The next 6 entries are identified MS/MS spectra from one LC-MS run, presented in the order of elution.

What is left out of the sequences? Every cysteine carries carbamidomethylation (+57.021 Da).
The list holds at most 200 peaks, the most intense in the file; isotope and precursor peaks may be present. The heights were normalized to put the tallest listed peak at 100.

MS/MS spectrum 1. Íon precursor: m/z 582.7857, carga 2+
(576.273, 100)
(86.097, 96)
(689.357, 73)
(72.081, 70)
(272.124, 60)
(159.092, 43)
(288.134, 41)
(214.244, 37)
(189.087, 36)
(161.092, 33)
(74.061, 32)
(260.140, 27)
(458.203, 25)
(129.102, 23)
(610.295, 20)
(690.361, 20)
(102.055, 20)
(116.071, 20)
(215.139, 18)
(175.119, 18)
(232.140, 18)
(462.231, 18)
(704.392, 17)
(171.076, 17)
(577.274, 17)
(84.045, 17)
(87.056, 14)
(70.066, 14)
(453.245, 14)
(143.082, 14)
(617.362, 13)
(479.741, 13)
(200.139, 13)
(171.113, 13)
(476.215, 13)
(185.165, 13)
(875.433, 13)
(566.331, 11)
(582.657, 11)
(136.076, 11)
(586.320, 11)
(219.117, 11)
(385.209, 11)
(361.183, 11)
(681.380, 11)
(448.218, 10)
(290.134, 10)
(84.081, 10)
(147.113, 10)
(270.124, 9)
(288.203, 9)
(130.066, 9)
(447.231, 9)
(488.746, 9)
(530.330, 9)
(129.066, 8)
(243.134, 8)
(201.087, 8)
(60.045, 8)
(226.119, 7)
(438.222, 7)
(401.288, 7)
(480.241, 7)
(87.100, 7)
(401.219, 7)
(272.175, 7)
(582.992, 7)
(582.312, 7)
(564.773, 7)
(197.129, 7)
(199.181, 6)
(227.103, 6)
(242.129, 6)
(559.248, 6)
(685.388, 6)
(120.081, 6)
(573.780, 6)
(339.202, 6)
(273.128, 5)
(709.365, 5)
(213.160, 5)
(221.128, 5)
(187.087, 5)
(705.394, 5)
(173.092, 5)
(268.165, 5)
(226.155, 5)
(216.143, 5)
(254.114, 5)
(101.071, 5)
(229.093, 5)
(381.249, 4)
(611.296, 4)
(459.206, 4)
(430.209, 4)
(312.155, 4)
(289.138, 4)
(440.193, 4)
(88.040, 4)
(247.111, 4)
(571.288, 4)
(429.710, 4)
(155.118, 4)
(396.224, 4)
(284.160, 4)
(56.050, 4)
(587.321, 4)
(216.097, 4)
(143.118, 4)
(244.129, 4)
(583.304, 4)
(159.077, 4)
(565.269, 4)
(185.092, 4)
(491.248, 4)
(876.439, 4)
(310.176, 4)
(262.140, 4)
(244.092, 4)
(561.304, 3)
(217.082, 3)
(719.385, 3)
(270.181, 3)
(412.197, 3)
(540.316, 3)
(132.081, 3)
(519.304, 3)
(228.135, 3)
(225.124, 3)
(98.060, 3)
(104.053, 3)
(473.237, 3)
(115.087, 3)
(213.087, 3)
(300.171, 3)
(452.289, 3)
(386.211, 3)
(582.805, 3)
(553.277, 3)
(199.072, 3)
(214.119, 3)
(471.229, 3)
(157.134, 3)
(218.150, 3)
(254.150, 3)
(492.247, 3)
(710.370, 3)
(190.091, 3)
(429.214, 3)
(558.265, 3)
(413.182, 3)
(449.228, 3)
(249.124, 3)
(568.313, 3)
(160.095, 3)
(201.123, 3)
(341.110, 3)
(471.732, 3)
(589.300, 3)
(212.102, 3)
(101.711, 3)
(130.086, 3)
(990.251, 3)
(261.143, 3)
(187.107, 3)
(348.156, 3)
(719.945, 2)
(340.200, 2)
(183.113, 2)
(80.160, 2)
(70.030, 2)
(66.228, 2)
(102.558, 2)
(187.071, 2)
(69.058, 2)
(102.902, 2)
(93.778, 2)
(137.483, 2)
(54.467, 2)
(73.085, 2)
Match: STTWINTEGR
Probability correct: 99%
Monoisotopic mass: 1163.5571 Da; Precursor mass error: -0.2 ppm; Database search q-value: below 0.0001; From protein: NADH-ubiquinone oxidoreductase 78 kDa subunit, mitochondrial (CNAG_03629, J9VFK3); Neutral mass: 1163.557 Da
Matched peaks: y1 (175.12) | y2 (232.14) | y3 (361.18) | y4 (462.23) | y5 (576.27) | y6 (689.36) | y7 (875.43) | y7^2+ (438.22) | y8^2+ (488.75) | b2 (189.09) | b3 (290.13) | b4 (476.22) | b5 (589.30) | y5-18 (558.27) | y5-17 (559.25) | y7-18^2+ (429.21) | y7-17^2+ (429.71) | y8-18^2+ (479.74) | b2-18 (171.08) | b3-18 (272.12) | b4-18 (458.20) | b5-18 (571.29) | a1 (60.05) | a2 (161.09) | a3 (262.14) | a4 (448.22) | a5 (561.30) | prec-18^2+ (573.78) | int EG-28 (159.08) | int EG (187.07) | int IN-28 (200.14) | int NT (216.10) | int IN (228.14) | int TW-28 (260.14) | int TW-18 (270.12) | int WI-28 (272.18) | int TW (288.13) | int WI (300.17) | int TWI (401.22) | imm T (74.06) | imm E-18 (84.05) | imm L/I (86.10) | imm N (87.06) | imm E (102.06) | imm W (159.09) | imm L/I M+1 (87.10) | imm W M+1 (160.10) | b2 M+1 (190.09) | int TW-28 M+1 (261.14) | b3-18 M+1 (273.13) | int TW M+1 (289.14) | y7-17^2+ M+1 (430.21) | b4-18 M+1 (459.21) | y8-18^2+ M+1 (480.24) | y5 M+1 (577.27) | y6 M+1 (690.36) | y7 M+1 (876.44)
Likely also present: KENTIVNNESSEIIR (3+, m/z 582.64): y2 (288.20) | y3 (401.29) | b4 (473.24) | y4 (530.33) | b5 (586.32) | y5 (617.36) | b6 (685.39) | y6 (704.39)

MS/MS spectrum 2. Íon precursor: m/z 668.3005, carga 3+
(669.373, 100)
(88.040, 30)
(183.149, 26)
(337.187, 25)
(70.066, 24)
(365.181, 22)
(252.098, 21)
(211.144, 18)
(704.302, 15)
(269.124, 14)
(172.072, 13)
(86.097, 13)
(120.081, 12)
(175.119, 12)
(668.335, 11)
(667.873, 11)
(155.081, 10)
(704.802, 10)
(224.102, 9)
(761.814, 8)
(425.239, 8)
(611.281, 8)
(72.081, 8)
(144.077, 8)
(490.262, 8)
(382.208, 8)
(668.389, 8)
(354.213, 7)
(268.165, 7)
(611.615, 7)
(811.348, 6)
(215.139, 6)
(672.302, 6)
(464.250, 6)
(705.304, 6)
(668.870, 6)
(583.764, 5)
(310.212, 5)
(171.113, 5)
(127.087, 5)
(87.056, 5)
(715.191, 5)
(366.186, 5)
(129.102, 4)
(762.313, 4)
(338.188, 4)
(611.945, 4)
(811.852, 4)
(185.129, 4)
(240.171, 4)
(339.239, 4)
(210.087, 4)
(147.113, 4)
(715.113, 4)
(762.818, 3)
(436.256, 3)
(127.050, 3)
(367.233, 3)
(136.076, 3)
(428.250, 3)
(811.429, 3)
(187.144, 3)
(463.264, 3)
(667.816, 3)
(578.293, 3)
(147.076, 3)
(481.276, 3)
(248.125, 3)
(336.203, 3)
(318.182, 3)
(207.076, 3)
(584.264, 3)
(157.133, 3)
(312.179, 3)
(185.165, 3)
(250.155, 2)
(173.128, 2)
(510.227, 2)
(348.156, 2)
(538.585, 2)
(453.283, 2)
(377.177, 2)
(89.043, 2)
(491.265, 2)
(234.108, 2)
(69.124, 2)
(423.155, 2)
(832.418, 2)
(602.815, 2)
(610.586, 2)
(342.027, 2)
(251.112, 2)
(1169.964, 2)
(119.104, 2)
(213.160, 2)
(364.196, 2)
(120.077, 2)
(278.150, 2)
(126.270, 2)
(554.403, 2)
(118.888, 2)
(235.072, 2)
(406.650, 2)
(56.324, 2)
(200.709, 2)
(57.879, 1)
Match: NGPIVDPM(ox)YHNSGDISDR
Probability correct: 90%
Monoisotopic mass: 2001.8851 Da; Precursor mass error: -2.7 ppm; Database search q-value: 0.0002; From protein: Peptide hydrolase (CNAG_00290, J9VIM6); Neutral mass: 2001.880 Da
Matched peaks: y1 (175.12) | y3 (377.18) | y4 (490.26) | y12^2+ (704.30) | y13^2+ (761.81) | y14^2+ (811.35) | y16^3+ (611.28) | b2 (172.07) | b3 (269.12) | b4 (382.21) | b5 (481.28) | y12-64^2+ (672.30) | b3-18 (251.11) | b3-17 (252.10) | b4-18 (364.20) | b4-17 (365.18) | b5-18 (463.26) | b5-17 (464.25) | b6-18 (578.29) | a1 (87.06) | a2 (144.08) | a4 (354.21) | a5 (453.28) | int GPI (268.17) | int PIV (310.21) | int GPIV (367.23) | int PIVD (425.24) | imm P (70.07) | imm V (72.08) | imm L/I (86.10) | imm D (88.04) | imm Y (136.08) | imm D M+1 (89.04) | b4-17 M+1 (366.19) | y4 M+1 (491.27) | y16^3+ M+1 (611.62) | y16^3+ M+2 (611.95) | y12^2+ M+1 (704.80) | y12^2+ M+2 (705.30) | y13^2+ M+1 (762.31) | y13^2+ M+2 (762.82) | y14^2+ M+1 (811.85)

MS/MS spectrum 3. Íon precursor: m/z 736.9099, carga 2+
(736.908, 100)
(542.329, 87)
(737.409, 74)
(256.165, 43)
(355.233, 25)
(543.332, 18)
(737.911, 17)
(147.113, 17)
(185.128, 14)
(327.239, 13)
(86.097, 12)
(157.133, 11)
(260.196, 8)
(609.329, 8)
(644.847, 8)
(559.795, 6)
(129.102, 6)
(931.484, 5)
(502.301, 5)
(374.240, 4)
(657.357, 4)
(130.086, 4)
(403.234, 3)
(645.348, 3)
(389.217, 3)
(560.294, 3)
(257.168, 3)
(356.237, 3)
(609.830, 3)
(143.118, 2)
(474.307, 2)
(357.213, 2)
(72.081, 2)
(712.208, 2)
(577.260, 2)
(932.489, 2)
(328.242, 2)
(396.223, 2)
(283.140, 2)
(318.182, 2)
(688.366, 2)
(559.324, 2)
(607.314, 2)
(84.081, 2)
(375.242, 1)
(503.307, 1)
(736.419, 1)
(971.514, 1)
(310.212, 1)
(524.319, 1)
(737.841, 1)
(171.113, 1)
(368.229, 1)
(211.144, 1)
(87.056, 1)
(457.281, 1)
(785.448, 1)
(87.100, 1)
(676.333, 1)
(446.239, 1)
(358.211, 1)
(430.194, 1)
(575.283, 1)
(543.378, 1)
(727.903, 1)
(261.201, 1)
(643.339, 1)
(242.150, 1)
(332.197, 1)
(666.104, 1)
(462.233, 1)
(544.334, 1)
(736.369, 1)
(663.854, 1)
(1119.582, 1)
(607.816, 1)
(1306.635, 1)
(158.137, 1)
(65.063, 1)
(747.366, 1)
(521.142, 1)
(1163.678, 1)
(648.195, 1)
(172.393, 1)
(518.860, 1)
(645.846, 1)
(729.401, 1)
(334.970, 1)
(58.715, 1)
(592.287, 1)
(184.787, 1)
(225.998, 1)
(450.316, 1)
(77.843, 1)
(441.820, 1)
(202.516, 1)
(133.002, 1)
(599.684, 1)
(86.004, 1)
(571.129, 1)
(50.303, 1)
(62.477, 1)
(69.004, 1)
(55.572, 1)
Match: AIAVFGEKDPANIK
Probability correct: 99%
Monoisotopic mass: 1471.8035 Da; Precursor mass error: +1.2 ppm; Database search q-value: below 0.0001; From protein: Glyceraldehyde-3-phosphate dehydrogenase (CNAG_06699, J9VRH1); Neutral mass: 1471.805 Da
Matched peaks: y1 (147.11) | y2 (260.20) | y3 (374.24) | y5 (542.33) | y6 (657.36) | y7 (785.45) | y9 (971.51) | y10^2+ (559.80) | y11^2+ (609.33) | y12^2+ (644.85) | b2 (185.13) | b3 (256.17) | b4 (355.23) | b5 (502.30) | b6 (559.32) | b7 (688.37) | b9 (931.48) | b12^2+ (607.31) | b13^2+ (663.85) | y1-18 (129.10) | y1-17 (130.09) | y3-17 (357.21) | a2 (157.13) | a4 (327.24) | a5 (474.31) | prec-18^2+ (727.90) | prec^2+ (736.91) | int AV-28 (143.12) | int AV (171.11) | int PAN (283.14) | int AVF (318.18) | int PANI (396.22) | int GEKD (430.19) | int FGEK (462.23) | imm V (72.08) | imm K-17 (84.08) | imm L/I (86.10) | imm N (87.06) | imm L/I M+1 (87.10) | a2 M+1 (158.14) | b3 M+1 (257.17) | y2 M+1 (261.20) | a4 M+1 (328.24) | b4 M+1 (356.24) | y3 M+1 (375.24) | b5 M+1 (503.31) | y5 M+1 (543.33) | y5 M+2 (544.33) | y10^2+ M+1 (560.29) | b12^2+ M+1 (607.82) | y11^2+ M+1 (609.83) | y12^2+ M+1 (645.35) | y12^2+ M+2 (645.85) | prec^2+ M+1 (737.41) | prec^2+ M+2 (737.91) | b9 M+1 (932.49)

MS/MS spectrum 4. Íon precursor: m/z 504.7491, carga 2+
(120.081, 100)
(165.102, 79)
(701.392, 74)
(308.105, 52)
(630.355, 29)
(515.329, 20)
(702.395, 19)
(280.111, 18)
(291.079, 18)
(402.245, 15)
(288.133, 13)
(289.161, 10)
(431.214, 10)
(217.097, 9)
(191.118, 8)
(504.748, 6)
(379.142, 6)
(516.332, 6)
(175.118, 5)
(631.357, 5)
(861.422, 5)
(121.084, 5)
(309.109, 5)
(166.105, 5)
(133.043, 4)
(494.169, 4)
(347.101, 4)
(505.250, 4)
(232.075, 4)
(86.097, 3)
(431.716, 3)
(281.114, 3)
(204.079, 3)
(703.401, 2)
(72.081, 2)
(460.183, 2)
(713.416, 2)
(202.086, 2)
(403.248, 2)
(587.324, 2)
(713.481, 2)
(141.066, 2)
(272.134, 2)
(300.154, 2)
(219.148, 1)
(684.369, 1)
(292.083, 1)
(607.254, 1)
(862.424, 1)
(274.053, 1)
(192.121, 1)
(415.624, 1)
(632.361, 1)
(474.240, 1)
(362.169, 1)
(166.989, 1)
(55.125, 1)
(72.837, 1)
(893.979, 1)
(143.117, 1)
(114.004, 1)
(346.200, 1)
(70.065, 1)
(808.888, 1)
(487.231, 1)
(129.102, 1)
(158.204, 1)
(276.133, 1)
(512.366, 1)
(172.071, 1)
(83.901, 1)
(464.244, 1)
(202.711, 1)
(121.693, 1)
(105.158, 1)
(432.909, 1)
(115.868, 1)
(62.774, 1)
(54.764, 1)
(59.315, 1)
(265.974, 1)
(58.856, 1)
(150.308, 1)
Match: FCADLINR
Probability correct: 99%
Monoisotopic mass: 1007.4859 Da; Precursor mass error: -2.2 ppm; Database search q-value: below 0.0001; From protein: Small subunit ribosomal protein S20 (CNAG_01628, J9VU89); Neutral mass: 1007.484 Da
Matched peaks: y1 (175.12) | y2 (289.16) | y3 (402.25) | y4 (515.33) | y5 (630.36) | y6 (701.39) | y7 (861.42) | y7^2+ (431.21) | b2 (308.11) | b3 (379.14) | b4 (494.17) | b5 (607.25) | y2-17 (272.13) | y6-17 (684.37) | a2 (280.11) | prec^2+ (504.75) | int CA-28 (204.08) | int CA (232.08) | int ADL (300.15) | int CAD (347.10) | int CADL (460.18) | imm L/I (86.10) | imm F (120.08) | imm C(cam) (133.04) | imm F M+1 (121.08) | a2 M+1 (281.11) | b2 M+1 (309.11) | y3 M+1 (403.25) | y7^2+ M+1 (431.72) | prec^2+ M+1 (505.25) | y4 M+1 (516.33) | y5 M+1 (631.36) | y5 M+2 (632.36) | y6 M+1 (702.40) | y6 M+2 (703.40) | y7 M+1 (862.42)

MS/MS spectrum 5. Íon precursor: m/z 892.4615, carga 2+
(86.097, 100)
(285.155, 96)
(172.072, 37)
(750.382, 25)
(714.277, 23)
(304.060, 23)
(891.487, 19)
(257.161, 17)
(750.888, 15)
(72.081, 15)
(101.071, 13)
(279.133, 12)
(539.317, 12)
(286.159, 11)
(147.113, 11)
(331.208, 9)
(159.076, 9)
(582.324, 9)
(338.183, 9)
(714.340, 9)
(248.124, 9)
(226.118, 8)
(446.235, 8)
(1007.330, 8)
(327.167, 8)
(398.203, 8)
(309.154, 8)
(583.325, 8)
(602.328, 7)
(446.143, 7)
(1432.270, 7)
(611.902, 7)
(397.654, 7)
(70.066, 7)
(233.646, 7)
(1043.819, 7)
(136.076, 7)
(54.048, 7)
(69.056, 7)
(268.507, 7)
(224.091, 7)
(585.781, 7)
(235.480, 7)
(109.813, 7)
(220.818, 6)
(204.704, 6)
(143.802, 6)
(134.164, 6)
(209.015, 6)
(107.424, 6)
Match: NGLPGATAALVCGGVDVGR
Probability correct: 90%
Monoisotopic mass: 1782.9047 Da; Precursor mass error: +2.1 ppm; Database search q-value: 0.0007; From protein: aldehyde dehydrogenase (NAD(+)) (CNAG_00735, J9VME7); Neutral mass: 1782.908 Da
Matched peaks: y3 (331.21) | y4 (446.24) | y6 (602.33) | y16^2+ (750.38) | b2 (172.07) | b3 (285.16) | a3 (257.16) | int PGA (226.12) | int PGAT (327.17) | int PGATA (398.20) | imm P (70.07) | imm V (72.08) | imm L/I (86.10) | b3 M+1 (286.16) | y16^2+ M+1 (750.89)

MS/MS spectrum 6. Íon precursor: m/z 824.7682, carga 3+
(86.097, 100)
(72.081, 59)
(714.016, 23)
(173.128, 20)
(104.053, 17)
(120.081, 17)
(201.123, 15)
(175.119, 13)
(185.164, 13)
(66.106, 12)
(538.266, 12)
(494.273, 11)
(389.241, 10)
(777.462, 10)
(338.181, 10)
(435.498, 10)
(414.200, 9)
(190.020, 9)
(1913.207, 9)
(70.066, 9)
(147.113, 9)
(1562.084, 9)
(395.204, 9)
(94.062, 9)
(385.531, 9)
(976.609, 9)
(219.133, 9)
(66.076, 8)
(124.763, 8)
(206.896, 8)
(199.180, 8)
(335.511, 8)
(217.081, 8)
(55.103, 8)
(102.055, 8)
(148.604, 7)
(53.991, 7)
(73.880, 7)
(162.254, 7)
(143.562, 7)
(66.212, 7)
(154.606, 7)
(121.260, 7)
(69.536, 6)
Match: AAEAADIDVIQVLDEAAAVLVGYR
Probability correct: 90%
Monoisotopic mass: 2471.2908 Da; Precursor mass error: -3.2 ppm; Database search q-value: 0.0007; From protein: Hsp71-like protein (CNAG_01404, J9VKG0); Neutral mass: 2471.283 Da
Matched peaks: y1 (175.12) | y2 (338.18) | y3 (395.20) | y4 (494.27) | y7 (777.46) | b5 (414.20) | imm V (72.08) | imm L/I (86.10) | imm E (102.06)

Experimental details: The specimen is from Cryptococcus neoformans VNI. The sample: strain: clinical isolate 2807 (VNI); material: cytoplasmic protein extract of yeast cells; medium: minimal medium. The proteins were cleaved with trypsin. Acquisition was done on Q Exactive HF.